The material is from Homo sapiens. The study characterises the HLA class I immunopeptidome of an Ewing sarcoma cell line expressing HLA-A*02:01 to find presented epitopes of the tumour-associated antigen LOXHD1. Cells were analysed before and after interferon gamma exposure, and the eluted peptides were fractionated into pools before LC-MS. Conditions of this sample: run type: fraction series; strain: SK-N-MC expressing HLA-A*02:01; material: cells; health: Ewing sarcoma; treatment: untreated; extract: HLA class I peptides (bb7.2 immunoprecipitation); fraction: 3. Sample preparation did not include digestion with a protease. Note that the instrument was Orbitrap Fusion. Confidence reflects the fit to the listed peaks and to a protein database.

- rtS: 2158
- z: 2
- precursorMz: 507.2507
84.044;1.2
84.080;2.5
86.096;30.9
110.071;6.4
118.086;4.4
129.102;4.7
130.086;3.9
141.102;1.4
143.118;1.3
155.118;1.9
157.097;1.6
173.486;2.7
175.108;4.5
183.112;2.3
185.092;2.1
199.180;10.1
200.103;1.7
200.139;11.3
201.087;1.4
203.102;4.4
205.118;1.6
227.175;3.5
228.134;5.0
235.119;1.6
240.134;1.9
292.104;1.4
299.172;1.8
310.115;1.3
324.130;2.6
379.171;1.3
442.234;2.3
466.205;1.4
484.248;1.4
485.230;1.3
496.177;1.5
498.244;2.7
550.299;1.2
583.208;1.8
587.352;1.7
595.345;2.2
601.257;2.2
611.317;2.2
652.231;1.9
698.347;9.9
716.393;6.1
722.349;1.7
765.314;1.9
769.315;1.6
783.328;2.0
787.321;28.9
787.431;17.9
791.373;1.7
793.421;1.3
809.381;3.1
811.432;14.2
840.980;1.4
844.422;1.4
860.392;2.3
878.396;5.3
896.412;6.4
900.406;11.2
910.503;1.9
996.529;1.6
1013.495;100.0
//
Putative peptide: ILGEHGDSSV, 95% / IIGEHGDSSV, 5%
Modifications: none; Monoisotopic mass: 1012.4825 Da; Residues whose order the peaks leave open: G3-E4, G6-D7
Assignments for the leading candidate:
parent	1013.495
imm(L/I)	86.096
y(8)	787.321
y(9)	900.406
a(2)	199.180
imm(H)	110.071
b(9)	896.412
b(9)-H2O	878.396
y(1)	118.086
b(2)	227.175
b(8)	809.381
parent-H2O++	498.244
int GEH	324.130
y(6)	601.257
b(8)-H2O	791.373
b(7)	722.349
y(2)	205.118
y(8)-H2O	769.315
int HGD	310.115
imm(E-H2O)	84.044
b(5)	550.299
Another precursor seems to contribute: NLAEAQQKL [z=2] - b(2) 228.134, b(3) 299.172, y(5) 587.352, y(6) 716.393, y(7) 787.431